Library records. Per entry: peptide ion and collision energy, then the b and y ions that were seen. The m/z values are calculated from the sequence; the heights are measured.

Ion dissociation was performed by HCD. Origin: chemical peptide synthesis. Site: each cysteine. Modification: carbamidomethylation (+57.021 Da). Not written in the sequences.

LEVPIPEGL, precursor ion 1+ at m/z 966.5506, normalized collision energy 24
mz=415.219 int=999 (y4+);
mz=625.356 int=809 (y6+);
mz=552.339 int=280 (b5+);
mz=439.255 int=90 (b4+);
mz=724.424 int=80 (y7+);
mz=342.202 int=60 (b3+);
mz=778.435 int=60 (b7+);
mz=835.456 int=30 (b8+);
mz=243.134 int=20 (b2+);
mz=649.392 int=10 (b6+)

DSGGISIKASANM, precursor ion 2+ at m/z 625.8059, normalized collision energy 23
mz=821.419 int=999 (y8+);
mz=430.193 int=500 (b5+);
mz=150.058 int=480 (y1+);
mz=317.109 int=480 (b4+);
mz=621.302 int=370 (y6+);
mz=551.280 int=310 (b12++);
mz=264.101 int=260 (y2+);
mz=987.511 int=220 (b11+);
mz=734.387 int=180 (y7+);
mz=934.503 int=120 (y9+);
mz=1101.553 int=120 (b12+);
mz=517.225 int=100 (b6+);
mz=758.404 int=100 (b8+);
mz=916.473 int=100 (b10+);
mz=203.066 int=90 (b2+);
mz=630.309 int=80 (b7+);
mz=1048.546 int=70 (y11+);
mz=379.706 int=60 (b8++);
mz=524.776 int=60 (y11++);
mz=991.524 int=60 (y10+);
mz=829.441 int=50 (b9+);
mz=260.088 int=40 (b3+);
mz=335.138 int=40 (y3+);
mz=458.740 int=40 (b10++);
mz=493.208 int=40 (y5+)

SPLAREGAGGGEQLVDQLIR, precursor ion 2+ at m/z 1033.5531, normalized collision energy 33
mz=529.346 int=999 (y4+);
mz=1537.760 int=320 (b16+);
mz=175.119 int=290 (y1+);
mz=1082.522 int=100 (b12+);
mz=984.584 int=90 (y8+);
mz=1284.691 int=90 (y12+);
mz=1412.749 int=90 (y14+);
mz=654.357 int=80 (b6+);
mz=525.314 int=70 (b5+);
mz=644.373 int=70 (y5+);
mz=662.336 int=70 (b14++);
mz=605.794 int=60 (b13++);
mz=298.176 int=50 (b3+);
mz=769.384 int=50 (b16++);
mz=1422.734 int=50 (b15+);
mz=1541.792 int=50 (y15+);
mz=185.092 int=40 (b2+);
mz=369.213 int=40 (b4+);
mz=833.413 int=40 (b17++);
mz=941.511 int=40 (y18++);
mz=1323.665 int=40 (b14+);
mz=288.203 int=30 (y2+);
mz=401.287 int=30 (y3+);
mz=711.870 int=30 (b15++);
mz=743.441 int=30 (y6+);
mz=782.416 int=30 (b8+);
mz=849.450 int=30 (y16++);
mz=856.525 int=30 (y7+);
mz=884.969 int=30 (y17++);
mz=889.955 int=30 (b18++);
mz=990.037 int=30 (y19++);
mz=1210.581 int=30 (b13+);
mz=1227.669 int=30 (y11+);
mz=1355.728 int=30 (y13+);
mz=1170.648 int=20 (y10+);
mz=839.437 int=10 (b9+);
mz=946.497 int=10 (b19++)

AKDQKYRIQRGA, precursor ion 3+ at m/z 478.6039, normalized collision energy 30
mz=617.836 int=999 (y10++);
mz=560.323 int=230 (y9++);
mz=681.884 int=70 (y11++);
mz=200.139 int=50 (b2+);
mz=496.293 int=50 (y8++);
mz=432.246 int=40 (y7++);
mz=315.166 int=30 (b3+);
mz=431.236 int=20 (y4+)

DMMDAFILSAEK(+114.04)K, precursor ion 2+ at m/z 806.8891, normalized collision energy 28
mz=789.446 int=999 (y6+);
mz=676.362 int=719 (y5+);
mz=902.531 int=649 (y7+);
mz=1049.599 int=609 (y8+);
mz=247.075 int=410 (b2+);
mz=711.248 int=370 (b6+);
mz=1235.663 int=350 (y10+);
mz=564.179 int=300 (b5+);
mz=1120.636 int=280 (y9+);
mz=589.330 int=230 (y4+);
mz=824.332 int=210 (b7+);
mz=493.142 int=180 (b4+);
mz=389.251 int=170 (y2+);
mz=683.855 int=150 (y11++);
mz=1366.703 int=110 (y11+);
mz=378.115 int=100 (b3+);
mz=518.293 int=100 (y3+);
mz=937.416 int=90 (b8+);
mz=147.113 int=80 (y1+);
mz=618.335 int=30 (y10++);
mz=1024.448 int=30 (b9+);
mz=749.376 int=20 (y12++);
mz=1466.665 int=20 (b12+)

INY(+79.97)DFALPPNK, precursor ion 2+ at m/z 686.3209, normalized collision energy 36
mz=455.261 int=999 (y4+);
mz=358.208 int=190 (y3+);
mz=228.134 int=60 (b2+);
mz=261.156 int=50 (y2+);
mz=568.345 int=50 (y5+);
mz=471.164 int=40 (b3+);
mz=147.113 int=30 (y1+);
mz=586.191 int=30 (b4+);
mz=639.382 int=30 (y6+);
mz=786.451 int=30 (y7+);
mz=804.296 int=30 (b6+);
mz=901.478 int=20 (y8+);
mz=1144.507 int=20 (y9+);
mz=733.259 int=10 (b5+);
mz=1258.550 int=10 (y10+)

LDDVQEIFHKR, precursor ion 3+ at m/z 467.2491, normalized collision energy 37
mz=587.341 int=999 (y4+);
mz=829.468 int=909 (y6+);
mz=700.425 int=769 (y5+);
mz=175.119 int=659 (y1+);
mz=957.526 int=629 (y7+);
mz=440.273 int=589 (y3+);
mz=303.214 int=370 (y2+);
mz=229.118 int=240 (b2+);
mz=344.145 int=170 (b3+);
mz=294.174 int=120 (y4++);
mz=643.828 int=80 (y10++);
mz=220.640 int=70 (y3++);
mz=479.267 int=70 (y7++);
mz=528.801 int=70 (y8++);
mz=415.238 int=60 (y6++);
mz=586.315 int=60 (y9++);
mz=350.716 int=50 (y5++);
mz=1056.595 int=40 (y8+);
mz=443.214 int=20 (b4+)

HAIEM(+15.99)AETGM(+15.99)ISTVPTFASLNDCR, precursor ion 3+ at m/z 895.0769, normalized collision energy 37
mz=1180.542 int=999 (y10+);
mz=335.150 int=569 (y2+);
mz=1181.522 int=549 (y21++);
mz=1103.450 int=300 (b10+);
mz=956.414 int=230 (b9+);
mz=835.373 int=180 (y7+);
mz=798.345 int=160 (b7+);
mz=982.441 int=150 (y8+);
mz=175.119 int=140 (y1+);
mz=209.103 int=130 (b2+);
mz=669.302 int=120 (b6+);
mz=764.336 int=120 (y6+);
mz=1083.489 int=120 (y9+);
mz=598.265 int=110 (b5+);
mz=478.711 int=90 (b9++);
mz=322.187 int=80 (b3+);
mz=552.228 int=80 (b10++);
mz=564.219 int=80 (y4+);
mz=899.393 int=80 (b8+);
mz=399.676 int=70 (b7++);
mz=451.230 int=70 (b4+);
mz=677.304 int=60 (y5+);
mz=734.348 int=60 (y13++);
mz=226.119 int=50 (b4++);
mz=1216.534 int=50 (b11+);
mz=1279.610 int=40 (y11+);
mz=1380.658 int=40 (y12+);
mz=1467.690 int=30 (y13+)

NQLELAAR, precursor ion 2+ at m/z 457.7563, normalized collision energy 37
mz=559.320 int=999 (y5+);
mz=672.404 int=849 (y6+);
mz=430.277 int=799 (y4+);
mz=317.193 int=460 (y3+);
mz=175.119 int=450 (y1+);
mz=243.109 int=400 (b2+);
mz=246.156 int=170 (y2+);
mz=356.193 int=50 (b3+);
mz=800.462 int=20 (y7+)

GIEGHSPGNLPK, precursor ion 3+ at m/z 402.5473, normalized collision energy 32
mz=244.166 int=999 (y2+);
mz=625.367 int=360 (y6+);
mz=712.399 int=220 (y7+);
mz=171.113 int=180 (b2+);
mz=147.113 int=170 (y1+);
mz=425.233 int=150 (y8++);
mz=518.265 int=90 (y10++);
mz=357.250 int=70 (y3+);
mz=453.743 int=60 (y9++);
mz=528.314 int=50 (y5+);
mz=313.187 int=40 (y6++);
mz=471.293 int=20 (y4+)

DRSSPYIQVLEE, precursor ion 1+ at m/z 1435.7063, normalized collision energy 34
mz=1320.679 int=999 (y11+);
mz=1288.653 int=300 (b11+);
mz=446.199 int=210 (b4+);
mz=272.135 int=130 (b2+);
mz=359.167 int=130 (b3+);
mz=947.458 int=110 (b8+);
mz=819.400 int=100 (b7+);
mz=1046.526 int=90 (b9+);
mz=617.314 int=80 (y5+);
mz=990.514 int=70 (y8+);
mz=1159.611 int=70 (b10+);
mz=706.315 int=60 (b6+);
mz=390.187 int=30 (y3+);
mz=277.103 int=20 (y2+);
mz=730.398 int=20 (y6+)

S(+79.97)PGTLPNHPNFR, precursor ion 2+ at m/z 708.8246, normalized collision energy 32
mz=881.438 int=999 (y7+);
mz=533.283 int=330 (y4+);
mz=441.222 int=220 (y7++);
mz=1095.569 int=220 (y9+);
mz=625.325 int=210 (y11++);
mz=994.522 int=130 (y8+);
mz=670.342 int=100 (y5+);
mz=497.764 int=80 (y8++);
mz=548.288 int=80 (y9++);
mz=576.799 int=60 (y10++);
mz=784.385 int=60 (y6+);
mz=1152.591 int=50 (y10+);
mz=175.119 int=40 (y1+);
mz=265.058 int=30 (b2+);
mz=423.128 int=30 (b4+);
mz=322.080 int=10 (b3+);
mz=322.187 int=10 (y2+);
mz=392.696 int=10 (y6++);
mz=436.230 int=10 (y3+)

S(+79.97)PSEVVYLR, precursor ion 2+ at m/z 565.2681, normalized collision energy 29
mz=778.446 int=999 (y6+);
mz=550.335 int=909 (y4+);
mz=649.403 int=789 (y5+);
mz=451.266 int=460 (y3+);
mz=175.119 int=370 (y1+);
mz=865.478 int=320 (y7+);
mz=481.769 int=230 (y8++);
mz=288.203 int=190 (y2+);
mz=265.058 int=140 (b2+)